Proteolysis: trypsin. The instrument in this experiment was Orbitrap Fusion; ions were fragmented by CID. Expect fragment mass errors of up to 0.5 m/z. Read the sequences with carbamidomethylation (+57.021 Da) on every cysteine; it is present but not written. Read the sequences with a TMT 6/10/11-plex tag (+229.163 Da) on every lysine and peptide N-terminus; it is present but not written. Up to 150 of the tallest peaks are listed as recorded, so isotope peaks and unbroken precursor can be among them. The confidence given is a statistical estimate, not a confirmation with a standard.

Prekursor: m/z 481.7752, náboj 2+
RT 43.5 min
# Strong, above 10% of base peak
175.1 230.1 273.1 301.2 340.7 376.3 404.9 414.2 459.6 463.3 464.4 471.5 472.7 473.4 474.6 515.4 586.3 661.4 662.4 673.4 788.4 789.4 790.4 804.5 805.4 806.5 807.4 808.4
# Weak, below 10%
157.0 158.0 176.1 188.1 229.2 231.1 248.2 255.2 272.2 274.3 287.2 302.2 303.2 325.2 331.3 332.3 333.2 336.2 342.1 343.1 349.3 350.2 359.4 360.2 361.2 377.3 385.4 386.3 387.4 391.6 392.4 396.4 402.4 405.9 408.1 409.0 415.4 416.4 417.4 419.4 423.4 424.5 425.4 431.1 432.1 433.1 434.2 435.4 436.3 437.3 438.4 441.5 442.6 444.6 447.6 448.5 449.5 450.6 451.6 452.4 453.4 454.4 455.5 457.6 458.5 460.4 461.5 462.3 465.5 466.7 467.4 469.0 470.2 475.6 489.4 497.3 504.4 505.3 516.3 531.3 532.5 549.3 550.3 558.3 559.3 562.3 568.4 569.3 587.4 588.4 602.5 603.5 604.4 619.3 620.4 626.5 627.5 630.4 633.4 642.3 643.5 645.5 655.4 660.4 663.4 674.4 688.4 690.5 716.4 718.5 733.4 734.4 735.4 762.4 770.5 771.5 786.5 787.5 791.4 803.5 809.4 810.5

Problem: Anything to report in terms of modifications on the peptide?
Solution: No, there is none to report.

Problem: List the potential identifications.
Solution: ALTASDR, near certain, 99%

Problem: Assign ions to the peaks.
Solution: [(158.0, "y_1-NH3"), (175.1, "y_1"), (273.1, "y_2-NH3 or a_1"), (301.2, "b_1"), (386.3, "a_2"), (414.2, "b_2"), (472.7, "prec-H2O++"), (497.3, "b_3-H2O"), (515.4, "b_3"), (516.3, "b_3 isotope"), (531.3, "y_5-H2O"), (549.3, "y_5"), (550.3, "y_5 isotope"), (586.3, "b_4"), (587.4, "b_4 isotope"), (655.4, "b_5-H2O"), (662.4, "y_6"), (663.4, "y_6 isotope"), (673.4, "b_5"), (674.4, "b_5 isotope"), (770.5, "b_6-H2O"), (771.5, "b_6-H2O isotope"), (788.4, "b_6"), (789.4, "b_6 isotope")]

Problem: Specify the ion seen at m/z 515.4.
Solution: That peak, m/z 515.4, is b_3: the first 3 residues (ALT), charge 1+.

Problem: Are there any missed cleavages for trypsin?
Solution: It has none.

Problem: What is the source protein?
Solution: DNA-dependent protein kinase catalytic subunit (PRKDC, P78527), residues 918 to 924.